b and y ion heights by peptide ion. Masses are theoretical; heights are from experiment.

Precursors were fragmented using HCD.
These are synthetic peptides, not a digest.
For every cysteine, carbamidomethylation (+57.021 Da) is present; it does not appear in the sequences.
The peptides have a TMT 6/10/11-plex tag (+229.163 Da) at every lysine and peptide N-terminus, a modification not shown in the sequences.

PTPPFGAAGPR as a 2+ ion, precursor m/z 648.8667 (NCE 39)
BEGIN PEAKS
1025.562 50 (b9+)
970.510 120 (y10+)
968.540 70 (b8+)
897.503 160 (b7+)
869.463 999 (y9+)
826.466 300 (b6+)
772.410 310 (y8+)
769.445 100 (b5+)
675.357 100 (y7+)
528.289 210 (y6+)
471.267 80 (y5+)
435.235 60 (y9++)
428.271 689 (b2+)
400.230 110 (y4+)
329.193 150 (y3+)
327.223 60 (b1+)
272.172 170 (y2+)
175.119 300 (y1+)
END PEAKS

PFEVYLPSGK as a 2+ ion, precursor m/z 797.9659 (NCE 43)
BEGIN PEAKS
1121.640 10 (y8+)
992.598 20 (y7+)
978.550 90 (b6+)
893.529 90 (y6+)
865.466 380 (b5+)
730.466 170 (y5+)
702.402 500 (b4+)
617.382 999 (y4+)
603.334 899 (b3+)
520.329 90 (y3+)
474.291 210 (b2+)
433.297 190 (y2+)
376.276 130 (y1+)
327.223 20 (b1+)
END PEAKS

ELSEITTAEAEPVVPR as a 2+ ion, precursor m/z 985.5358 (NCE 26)
BEGIN PEAKS
1698.900 80 (b14+)
1611.859 190 (y15+)
1599.832 60 (b13+)
1498.775 290 (y14+)
1411.743 90 (y13+)
1403.710 669 (b11+)
1282.700 250 (y12+)
1274.668 120 (b10+)
1203.631 300 (b9+)
1169.616 430 (y11+)
1074.588 150 (b8+)
1068.568 200 (y10+)
1003.551 110 (b7+)
967.521 290 (y9+)
902.503 230 (b6+)
896.484 150 (y8+)
801.456 430 (b5+)
767.441 310 (y7+)
696.404 110 (y6+)
688.371 410 (b4+)
567.361 999 (y5+)
559.329 180 (b3+)
472.297 310 (b2+)
371.240 80 (y3+)
359.213 380 (b1+)
272.172 310 (y2+)
175.119 60 (y1+)
END PEAKS

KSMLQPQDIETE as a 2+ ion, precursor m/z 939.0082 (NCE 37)
BEGIN PEAKS
1386.781 56 (b8+)
1271.755 22 (b7+)
1046.643 516 (b5+)
918.585 337 (b4+)
831.373 22 (y7+)
814.958 45 (b10++)
805.501 303 (b3+)
750.436 45 (b9++)
693.894 999 (b8++)
674.460 146 (b2+)
636.381 157 (b7++)
587.428 224 (b1+)
572.352 56 (b6++)
249.108 112 (y2+)
148.060 112 (y1+)
END PEAKS

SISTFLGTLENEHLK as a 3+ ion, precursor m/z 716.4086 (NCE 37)
BEGIN PEAKS
1521.800 60 (b12+)
1392.757 30 (b11+)
1382.784 30 (y10+)
1278.714 90 (b10+)
1269.700 60 (y9+)
1212.679 30 (y8+)
1149.672 50 (b9+)
1111.631 90 (y7+)
1036.588 220 (b8+)
998.547 220 (y6+)
935.540 270 (b7+)
886.475 30 (b14++)
878.518 320 (b6+)
869.504 220 (y5+)
829.933 30 (b13++)
765.434 709 (b5+)
755.461 130 (y4+)
635.354 50 (y9++)
626.419 450 (y3+)
618.366 340 (b4+)
556.319 80 (y7++)
517.318 100 (b3+)
499.777 80 (y6++)
489.360 909 (y2+)
435.256 70 (y5++)
430.286 120 (b2+)
378.234 50 (y4++)
376.276 999 (y1+)
317.202 90 (b1+)
313.713 330 (y3++)
END PEAKS

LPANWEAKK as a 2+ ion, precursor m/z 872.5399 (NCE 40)
BEGIN PEAKS
1401.825 210 (y8+)
1233.736 60 (y6+)
1119.693 90 (y5+)
940.509 150 (b6+)
933.613 170 (y4+)
804.571 430 (y3+)
733.534 280 (y2+)
701.416 240 (y8++)
625.387 130 (b4+)
617.371 100 (y6++)
511.344 90 (b3+)
440.307 70 (b2+)
376.276 559 (y1+)
343.254 999 (b1+)
END PEAKS